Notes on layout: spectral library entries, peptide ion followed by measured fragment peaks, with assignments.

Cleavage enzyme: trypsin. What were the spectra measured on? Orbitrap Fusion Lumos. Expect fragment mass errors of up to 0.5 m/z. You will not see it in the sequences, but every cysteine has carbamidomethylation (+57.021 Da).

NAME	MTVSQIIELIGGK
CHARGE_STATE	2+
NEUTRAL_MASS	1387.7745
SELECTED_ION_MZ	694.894
160.1 | 4
187.1 | 2
201.3 | 2
204.2 | 2 y(2)
205.1 | 8 a(2)
215.1 | 15 b(2)-H2O
233.1 | 13 b(2)
261.2 | 13 y(3)
314.2 | 15 b(3)-H2O
329.2 | 4
332.3 | 3 b(3)
356.3 | 3
374.3 | 12 y(4)
401.2 | 3 b(4)-H2O
412.3 | 2
419.2 | 3 b(4)
428.4 | 2
442.3 | 2
469.3 | 4 y(5)-H2O
477.0 | 3
487.4 | 10 y(5)
511.3 | 4
520.8 | 2
526.2 | 2
529.4 | 7
541.3 | 2
547.4 | 3 b(5)
553.4 | 2
570.2 | 2
571.3 | 5
579.0 | 2
597.4 | 4
598.3 | 2
616.4 | 21 y(6)
620.3 | 3
624.4 | 3
642.4 | 4 b(6)-H2O
660.4 | 4 b(6)
666.5 | 2
670.4 | 2
684.5 | 7
685.7 | 3
729.5 | 40 y(7)
755.4 | 2 b(7)-H2O
771.5 | 2
783.5 | 3
797.5 | 3
842.6 | 42 y(8)
866.6 | 2
884.5 | 3 b(8)-H2O
896.5 | 2
902.5 | 3 b(8)
952.7 | 2 y(9)-H2O
953.6 | 10 y(9)-NH3
970.6 | 25 y(9)
997.6 | 3 b(9)-H2O
1022.7 | 2
1039.7 | 4 y(10)-H2O
1040.6 | 8 y(10)-NH3
1057.6 | 100 y(10)
1138.7 | 3 y(11)-H2O
1156.8 | 44 y(11)
1257.8 | 13 y(12)
1267.8 | 3
Reliability: 99%